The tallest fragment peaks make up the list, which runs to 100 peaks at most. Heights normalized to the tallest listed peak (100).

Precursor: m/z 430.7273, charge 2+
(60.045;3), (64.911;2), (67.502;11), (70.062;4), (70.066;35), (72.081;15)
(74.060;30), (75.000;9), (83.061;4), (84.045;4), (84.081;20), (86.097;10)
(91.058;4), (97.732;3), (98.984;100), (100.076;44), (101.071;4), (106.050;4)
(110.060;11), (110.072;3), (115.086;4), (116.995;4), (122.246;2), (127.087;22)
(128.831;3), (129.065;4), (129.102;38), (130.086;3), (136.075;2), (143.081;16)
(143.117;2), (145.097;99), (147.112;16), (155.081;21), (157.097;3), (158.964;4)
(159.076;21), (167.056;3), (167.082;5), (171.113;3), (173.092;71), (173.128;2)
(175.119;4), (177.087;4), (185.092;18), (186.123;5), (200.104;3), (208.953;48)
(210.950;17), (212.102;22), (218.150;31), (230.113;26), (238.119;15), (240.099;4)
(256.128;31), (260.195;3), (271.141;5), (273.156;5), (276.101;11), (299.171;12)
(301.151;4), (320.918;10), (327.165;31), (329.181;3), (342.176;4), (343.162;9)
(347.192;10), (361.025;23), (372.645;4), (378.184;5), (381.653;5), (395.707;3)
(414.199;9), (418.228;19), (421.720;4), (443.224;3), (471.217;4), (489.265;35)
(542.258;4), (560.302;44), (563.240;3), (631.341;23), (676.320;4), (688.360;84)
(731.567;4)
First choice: ATGAAAAEAK
Confidence in the match: 0.99
Mods: none
Elemental formula: C35H61N11O14
Theoretical neutral mass: 859.4399 Da
Error: +0.1 ppm
Matched intensity: 53%
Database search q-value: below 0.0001
Protein: ATP-binding cassette sub-family F member 1 (ABCF1, Q8NE71)
Protein's organism: Homo sapiens
Observed mass: 859.440 Da
Fragment ions:
147.112	y1+
218.150	y2+
347.192	y3+
418.228	y4+
489.265	y5+
560.302	y6+
631.341	y7+
688.360	y8+
173.092	b2+
230.113	b3+
301.151	b4+
443.224	b6+
129.102	y1-H2O+
130.086	y1-NH3+
329.181	y3-H2O+
155.081	b2-H2O+
212.102	b3-H2O+
145.097	a2+
273.156	a4+
421.720	precursor-H2O++
101.071	internal GA-CO
115.086	internal AA-CO
129.065	internal GA
143.081	internal AA
159.076	internal TG
200.104	internal GAA
271.141	internal GAAA
343.162	internal AAAE
74.060	Imm-T
84.045	Imm-E-H2O
84.081	Imm-K-NH3

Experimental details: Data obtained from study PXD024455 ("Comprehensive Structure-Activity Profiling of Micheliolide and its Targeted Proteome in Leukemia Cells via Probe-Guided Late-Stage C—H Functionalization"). Sampled organism(s): Homo sapiens. Proteolysis was carried out with trypsin. Precursors were fragmented using HCD; instrument: Q Exactive Plus.